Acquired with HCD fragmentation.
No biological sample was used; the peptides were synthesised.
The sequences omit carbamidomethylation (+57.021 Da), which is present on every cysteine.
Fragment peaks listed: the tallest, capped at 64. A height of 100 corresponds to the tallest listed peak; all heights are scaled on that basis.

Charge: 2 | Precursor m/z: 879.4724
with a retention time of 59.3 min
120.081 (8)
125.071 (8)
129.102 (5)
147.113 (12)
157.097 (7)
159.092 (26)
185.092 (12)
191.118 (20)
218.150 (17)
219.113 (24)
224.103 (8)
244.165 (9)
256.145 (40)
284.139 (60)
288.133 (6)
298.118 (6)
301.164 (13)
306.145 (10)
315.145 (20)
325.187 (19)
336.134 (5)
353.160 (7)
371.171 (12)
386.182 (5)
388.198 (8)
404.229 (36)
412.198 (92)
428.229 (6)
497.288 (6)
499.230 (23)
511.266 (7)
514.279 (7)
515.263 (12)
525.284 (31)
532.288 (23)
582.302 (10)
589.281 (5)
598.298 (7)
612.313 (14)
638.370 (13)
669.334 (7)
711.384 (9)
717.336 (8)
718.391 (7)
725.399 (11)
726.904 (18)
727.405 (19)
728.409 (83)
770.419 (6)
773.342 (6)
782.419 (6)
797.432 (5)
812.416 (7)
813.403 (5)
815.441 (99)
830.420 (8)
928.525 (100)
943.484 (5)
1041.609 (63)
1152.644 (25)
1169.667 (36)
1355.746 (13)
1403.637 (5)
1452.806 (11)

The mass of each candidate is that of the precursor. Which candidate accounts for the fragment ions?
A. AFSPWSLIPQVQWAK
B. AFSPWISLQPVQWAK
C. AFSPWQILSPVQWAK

The answer is C, AFSPWQILSPVQWAK. Ion matches (b and y): 12 for A, 13 for B and 18 for C.

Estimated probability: 0.99
Fragment ions:
* 147.113 = y1
* 218.150 = y2
* 404.229 = y3
* 532.288 = y4
* 728.409 = y6
* 815.441 = y7
* 928.525 = y8
* 1041.609 = y9
* 1169.667 = y10
* 1355.746 = y11
* 1452.806 = y12
* 726.904 = y12++
* 770.419 = y13++
* 219.113 = b2
* 306.145 = b3
* 589.281 = b5
* 717.336 = b6
* 830.420 = b7
* 129.102 = y1-H2O
* 514.279 = y4-H2O
* 515.263 = y4-NH3
* 711.384 = y6-NH3
* 797.432 = y7-H2O
* 1152.644 = y10-NH3
* 718.391 = y12-NH3++
* 288.133 = b3-H2O
* 812.416 = b7-H2O
* 191.118 = a2
* 157.097 = internal SP-CO
* 185.092 = internal SP
* 256.145 = internal PW-CO
* 284.139 = internal PW
* 315.145 = internal WQ
* 325.187 = internal PVQ
* 353.160 = internal SPW-H2O
* 371.171 = internal SPW
* 386.182 = internal QWA
* 412.198 = internal PWQ
* 428.229 = internal WQI
* 499.230 = internal SPWQ
* 511.266 = internal PVQW
* 525.284 = internal PWQI
* 582.302 = internal PVQWA
* 638.370 = internal PWQIL
* 725.399 = internal PWQILS
* 120.081 = immonium F
* 159.092 = immonium W
* 727.405 = y12++ isotope